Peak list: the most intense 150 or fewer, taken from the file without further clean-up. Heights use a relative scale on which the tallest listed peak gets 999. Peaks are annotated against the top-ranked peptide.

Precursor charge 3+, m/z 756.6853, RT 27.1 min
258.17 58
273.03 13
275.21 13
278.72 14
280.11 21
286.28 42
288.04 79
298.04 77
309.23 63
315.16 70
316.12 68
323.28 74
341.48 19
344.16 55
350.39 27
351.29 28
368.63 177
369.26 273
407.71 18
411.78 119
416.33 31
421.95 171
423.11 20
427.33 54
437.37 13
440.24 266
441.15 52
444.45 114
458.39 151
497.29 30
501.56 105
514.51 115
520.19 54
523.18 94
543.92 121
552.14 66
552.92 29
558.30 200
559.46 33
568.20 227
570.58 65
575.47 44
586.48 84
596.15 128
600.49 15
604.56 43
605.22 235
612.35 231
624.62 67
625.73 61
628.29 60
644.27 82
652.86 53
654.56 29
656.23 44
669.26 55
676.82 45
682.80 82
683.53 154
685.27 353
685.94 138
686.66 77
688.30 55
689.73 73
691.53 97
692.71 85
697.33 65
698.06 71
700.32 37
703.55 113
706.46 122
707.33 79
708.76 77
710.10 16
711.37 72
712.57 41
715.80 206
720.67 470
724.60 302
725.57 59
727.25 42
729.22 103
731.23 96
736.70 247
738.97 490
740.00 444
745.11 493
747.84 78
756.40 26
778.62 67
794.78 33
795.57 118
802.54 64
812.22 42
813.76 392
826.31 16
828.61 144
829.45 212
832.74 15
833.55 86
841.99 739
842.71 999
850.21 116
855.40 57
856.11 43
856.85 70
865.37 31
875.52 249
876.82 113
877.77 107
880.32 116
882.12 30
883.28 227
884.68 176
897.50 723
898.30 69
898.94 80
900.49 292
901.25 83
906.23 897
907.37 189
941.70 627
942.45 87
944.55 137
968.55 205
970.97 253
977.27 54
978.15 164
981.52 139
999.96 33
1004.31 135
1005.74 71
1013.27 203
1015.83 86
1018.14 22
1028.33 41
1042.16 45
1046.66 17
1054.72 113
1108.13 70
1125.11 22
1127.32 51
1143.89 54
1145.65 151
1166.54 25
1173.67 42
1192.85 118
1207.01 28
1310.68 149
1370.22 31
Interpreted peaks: 315.16 = y3; 558.30 = y6; 828.61 = y9; 685.27 = y14^2; 813.76 = y17^2; 841.99 = y18^2; 906.23 = y19^2; 941.70 = y20^2; 700.32 = b8; 829.45 = b9; 900.49 = b10; 884.68 = b19^2; 1013.27 = b22^2; 440.24 = b5-18; 568.20 = b6-18; 883.28 = b10-17; 875.52 = b19-18^2; 720.67 = y15^2 or b15^2; 441.15 = b5-18 isotope; 559.46 = y6 isotope
Leading candidate: EGEAAQGGEAPKEGEAAQGGEAPK
Match confidence: confident
Modified residues: none | Molecular formula: C92H146N28O39 | Monoisotopic mass: 2267.0302 Da | Error: +1.7 ppm | Explained intensity: 31% | Source protein: DUF4201 domain-containing protein (Tb11.02.0210, Q386P9) | Location: 366-389 | Neutral mass: 2267.034 Da

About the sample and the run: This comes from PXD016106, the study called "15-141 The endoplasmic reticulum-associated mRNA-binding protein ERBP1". Sample origin: Trypanosoma brucei. The study characterises the Trypanosoma brucei ER-associated mRNA-binding protein ERBP1. Proteins co-purifying with TAP-tagged ERBP1 from bloodstream-form cells were identified by LC-MS in three independent experiments, with TAP-GFP cell lines as control. Recorded for this sample: material: bloodstream-form cells, affinity-purified protein complexes; extract: tandem affinity purification eluate. The proteins underwent trypsin digestion. The measurements used LTQ Orbitrap as the mass spectrometer and CID for fragmentation. Fragments were measured at unit resolution, so match them within 0.5 m/z.